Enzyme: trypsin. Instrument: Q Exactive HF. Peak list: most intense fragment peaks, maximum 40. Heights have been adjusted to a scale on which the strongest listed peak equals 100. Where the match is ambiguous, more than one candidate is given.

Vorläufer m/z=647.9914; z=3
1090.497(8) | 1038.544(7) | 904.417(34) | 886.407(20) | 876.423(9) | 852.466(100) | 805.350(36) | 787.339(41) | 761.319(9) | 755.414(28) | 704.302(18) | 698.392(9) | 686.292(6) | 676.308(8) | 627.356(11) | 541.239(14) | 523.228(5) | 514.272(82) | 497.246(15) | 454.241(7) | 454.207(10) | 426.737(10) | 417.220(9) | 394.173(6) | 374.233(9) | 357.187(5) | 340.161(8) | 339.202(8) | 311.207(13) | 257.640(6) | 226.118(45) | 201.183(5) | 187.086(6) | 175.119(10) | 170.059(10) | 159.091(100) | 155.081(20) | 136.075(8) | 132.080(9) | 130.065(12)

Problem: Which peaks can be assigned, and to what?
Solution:
175.119 → y1+
417.220 → y5+
514.272 → y6+
257.640 → y6++
627.356 → y7+
698.392 → y8+
755.414 → y9+
852.466 → y10+
426.737 → y10++
1038.544 → y11+
454.207 → b1+
541.239 → b2+
704.302 → b3+
805.350 → b4+
904.417 → b5+
1090.497 → b6+
497.246 → y6-NH3+
523.228 → b2-H2O+
686.292 → b3-H2O+
787.339 → b4-H2O+
886.407 → b5-H2O+
676.308 → a3+
876.423 → a5+
155.081 → internal-PG
226.118 → internal-PGA
339.202 → internal-PGAL
340.161 → internal-PGGGA
136.075 → immonium Y
159.091 → immonium W

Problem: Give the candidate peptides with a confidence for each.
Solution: [iTRAQ8plex]-C[Methylthio]SYTVWPGALPGGGAR (prob. 99%)

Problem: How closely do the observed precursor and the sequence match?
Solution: Calc. m/z 647.9921, error -1.0 ppm.